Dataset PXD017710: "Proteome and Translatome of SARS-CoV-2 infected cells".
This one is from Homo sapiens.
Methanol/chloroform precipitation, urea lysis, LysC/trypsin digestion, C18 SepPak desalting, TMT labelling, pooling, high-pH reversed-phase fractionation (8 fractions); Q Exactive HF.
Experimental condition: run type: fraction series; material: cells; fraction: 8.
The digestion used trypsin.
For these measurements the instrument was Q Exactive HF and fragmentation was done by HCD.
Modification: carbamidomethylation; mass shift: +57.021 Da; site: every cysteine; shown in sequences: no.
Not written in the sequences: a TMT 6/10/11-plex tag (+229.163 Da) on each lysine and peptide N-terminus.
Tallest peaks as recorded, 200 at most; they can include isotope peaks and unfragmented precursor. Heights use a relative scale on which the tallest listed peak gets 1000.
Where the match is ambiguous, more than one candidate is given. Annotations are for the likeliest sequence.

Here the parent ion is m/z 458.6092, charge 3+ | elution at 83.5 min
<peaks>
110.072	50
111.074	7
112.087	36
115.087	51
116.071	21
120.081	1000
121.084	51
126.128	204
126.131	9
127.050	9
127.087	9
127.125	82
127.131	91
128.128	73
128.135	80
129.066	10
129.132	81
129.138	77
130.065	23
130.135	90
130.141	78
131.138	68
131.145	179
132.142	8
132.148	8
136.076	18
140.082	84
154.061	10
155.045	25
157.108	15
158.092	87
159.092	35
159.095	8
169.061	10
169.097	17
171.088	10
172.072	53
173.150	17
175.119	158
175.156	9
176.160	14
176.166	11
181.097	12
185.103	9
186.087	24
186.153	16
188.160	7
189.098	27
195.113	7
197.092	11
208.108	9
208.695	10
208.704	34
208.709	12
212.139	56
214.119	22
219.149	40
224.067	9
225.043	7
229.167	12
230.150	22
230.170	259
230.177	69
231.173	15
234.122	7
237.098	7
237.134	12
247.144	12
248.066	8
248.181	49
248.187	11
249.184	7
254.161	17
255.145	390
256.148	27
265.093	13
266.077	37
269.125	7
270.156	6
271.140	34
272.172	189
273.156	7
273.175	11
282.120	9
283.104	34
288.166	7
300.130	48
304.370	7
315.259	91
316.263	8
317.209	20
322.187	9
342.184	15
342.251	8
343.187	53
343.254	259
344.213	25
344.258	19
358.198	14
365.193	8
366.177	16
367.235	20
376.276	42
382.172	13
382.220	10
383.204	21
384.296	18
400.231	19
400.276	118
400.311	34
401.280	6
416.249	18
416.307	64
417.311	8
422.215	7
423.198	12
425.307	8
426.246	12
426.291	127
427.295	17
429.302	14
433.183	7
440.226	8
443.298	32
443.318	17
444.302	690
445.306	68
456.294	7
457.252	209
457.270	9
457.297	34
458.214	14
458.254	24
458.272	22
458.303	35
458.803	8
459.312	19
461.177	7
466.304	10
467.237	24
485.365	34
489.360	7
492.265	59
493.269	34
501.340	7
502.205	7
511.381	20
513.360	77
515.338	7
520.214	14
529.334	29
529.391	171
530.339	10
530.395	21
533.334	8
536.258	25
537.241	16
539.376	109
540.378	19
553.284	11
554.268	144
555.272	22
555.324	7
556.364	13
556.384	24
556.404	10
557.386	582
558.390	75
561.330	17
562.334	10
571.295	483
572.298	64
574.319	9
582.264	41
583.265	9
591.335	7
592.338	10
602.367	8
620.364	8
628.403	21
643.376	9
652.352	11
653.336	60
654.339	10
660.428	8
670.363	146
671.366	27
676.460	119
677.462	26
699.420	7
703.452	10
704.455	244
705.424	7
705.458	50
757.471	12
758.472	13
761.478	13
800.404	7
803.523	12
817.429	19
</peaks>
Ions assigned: imm. R-NH3 112.087; imm. F 120.081; imm. F iso1 121.084; reporter 126.128; reporter 126.131; reporter 127.125; reporter 127.131; reporter 128.128; reporter 128.135; reporter 129.132; reporter 129.138; reporter 130.135; reporter 130.141; reporter 131.138; reporter 131.145; reporter iso1 132.142; reporter iso1 132.148; y1-H2O 157.108; y1-NH3 158.092; y1-NH3 iso1 159.095; int(NG) 172.072; y1 175.119; int(GQ) 186.087; int(VN) 214.119; int(FV-CO) 219.149; intact tag 230.170; intact tag iso1 231.173; int(FV) 247.144; y2-H2O 254.161; y2-NH3 255.145; y2-NH3 iso1 256.148; int(VNG) 271.140; y2 272.172; y2 iso1 273.175; int(NGQ) 300.130; a1 315.259; a1 iso1 316.263; b1 343.254; b1 iso1 344.258; y3-H2O 382.220; y3-NH3 383.204; y3 400.231; a2 416.307; a2 iso1 417.311; b2-H2O 426.291; b2-H2O iso1 427.295; y4-NH3 440.226; b2 444.302; b2 iso1 445.306; a3 529.391; a3 iso1 530.395; b3-H2O 539.376; b3-H2O iso1 540.378; y5-NH3 554.268; y5-NH3 iso1 555.272; b3 557.386; b3 iso1 558.390; y5 571.295; y5 iso1 572.298; y6-NH3 653.336; y6-NH3 iso1 654.339; y6 670.363; y6 iso1 671.366; a4 676.460; a4 iso1 677.462; b4 704.455; b4 iso1 705.458; y7-NH3 800.404; b5 803.523; y7 817.429
Sequence: LTLFVNGQPR (confidence 99%)
Molecular formula: C60[13C]4H105N16[15N]O16; Error: +2.0 ppm; Backbone bonds with an ion: 8 of 9; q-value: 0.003; Protein match: Protein TFG (TFG, Q92734); Observed mass: 1372.806 Da; Order not fixed by the main ion series: N6-G7